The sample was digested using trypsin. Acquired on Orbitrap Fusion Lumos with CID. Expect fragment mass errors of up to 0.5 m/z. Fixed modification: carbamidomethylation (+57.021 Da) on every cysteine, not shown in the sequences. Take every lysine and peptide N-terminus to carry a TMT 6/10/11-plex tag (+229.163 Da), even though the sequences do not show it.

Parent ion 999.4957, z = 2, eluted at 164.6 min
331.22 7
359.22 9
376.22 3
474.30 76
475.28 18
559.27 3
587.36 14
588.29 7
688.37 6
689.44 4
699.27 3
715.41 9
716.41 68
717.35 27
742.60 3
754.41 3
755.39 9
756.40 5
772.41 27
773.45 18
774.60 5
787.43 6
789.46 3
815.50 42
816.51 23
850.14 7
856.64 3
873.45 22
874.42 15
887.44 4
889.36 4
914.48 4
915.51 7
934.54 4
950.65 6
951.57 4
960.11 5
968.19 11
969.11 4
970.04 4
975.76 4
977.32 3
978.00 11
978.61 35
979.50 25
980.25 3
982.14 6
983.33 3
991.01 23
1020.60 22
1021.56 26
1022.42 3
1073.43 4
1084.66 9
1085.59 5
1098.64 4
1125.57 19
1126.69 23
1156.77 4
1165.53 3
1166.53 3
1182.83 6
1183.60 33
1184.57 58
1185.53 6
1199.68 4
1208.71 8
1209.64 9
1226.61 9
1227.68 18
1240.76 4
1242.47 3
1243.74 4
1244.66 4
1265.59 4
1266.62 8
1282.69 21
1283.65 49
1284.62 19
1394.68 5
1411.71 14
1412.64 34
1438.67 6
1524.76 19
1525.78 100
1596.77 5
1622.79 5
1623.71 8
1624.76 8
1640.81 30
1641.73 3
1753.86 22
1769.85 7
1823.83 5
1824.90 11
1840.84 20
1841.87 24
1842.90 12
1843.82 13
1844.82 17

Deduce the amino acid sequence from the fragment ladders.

From precursor m/z 999.4957 and charge 2+, the neutral mass comes to 1996.977 Da.

y ions: C-terminus first, starting mass water plus a proton (19.018):
y ion 715.41: +696.39 = an unassigned stretch
y ion 772.41: +57.00 = G
y ion 873.45: +101.04 = T
y ion 1020.60: +147.15 = F
y ion 1183.60: +163.00 = Y
y ion 1282.69: +99.09 = V
y ion 1411.71: +129.02 = E
y ion 1524.76: +113.05 = L/I
Interval from the last y ion to the full peptide (MH+): 473.22 = a gap consistent with D + E, or F + P, or L/I + M, or M(+15.99) + P, after taking off the terminal +229.16

b-ion series, N-terminus onward, starting at 1.007 (a proton):
b1 359.22: +358.21 = E with the terminal +229.16
b2 474.30: +115.08 = D
b3 587.36: +113.06 = L/I
b4 716.41: +129.05 = E
b5 815.50: +99.09 = V
b6 978.61: +163.11 = Y
b7 1125.57: +146.96 = F
b8 1226.61: +101.04 = T
b9 1283.65: +57.04 = G
b ion 1623.71: +340.06 = an unassigned stretch
b ion 1823.83: +200.12 = a gap consistent with A + E, or L/I + S, or T + V
Last b -> MH+ - H2O (whole peptide): 156.14 = R

These steps get as far as EDLEVYFTG<gap 340.06><gap 200.12>R, leaving the gaps open. L is written for L/I.

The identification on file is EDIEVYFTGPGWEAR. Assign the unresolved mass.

Gap 340.06 -> PGW (340.154)
Gap 200.12 -> EA (200.080)
The whole peptide comes to 1996.973 Da, against 1996.977 measured.

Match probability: 99%
What each peak is: [(715.41, "y6"), (772.41, "y7"), (873.45, "y8"), (1020.60, "y9"), (1183.60, "y10"), (1282.69, "y11"), (1411.71, "y12"), (1524.76, "y13"), (359.22, "b1"), (474.30, "b2"), (587.36, "b3"), (716.41, "b4"), (815.50, "b5"), (978.61, "b6"), (1125.57, "b7"), (1226.61, "b8"), (1283.65, "b9"), (1623.71, "b12"), (1823.83, "b14"), (754.41, "y7-18"), (755.39, "y7-17"), (1165.53, "y10-18"), (1394.68, "y12-17"), (1622.79, "y14-17"), (1208.71, "b8-18"), (331.22, "a1"), (688.37, "a4"), (787.43, "a5"), (950.65, "a6"), (475.28, "b2 13C"), (588.29, "b3 13C"), (717.35, "b4 13C"), (756.40, "y7-17 13C"), (816.51, "b5 13C"), (874.42, "y8 13C"), (979.50, "b6 13C"), (1284.62, "b9 13C"), (1624.76, "b12 13C")]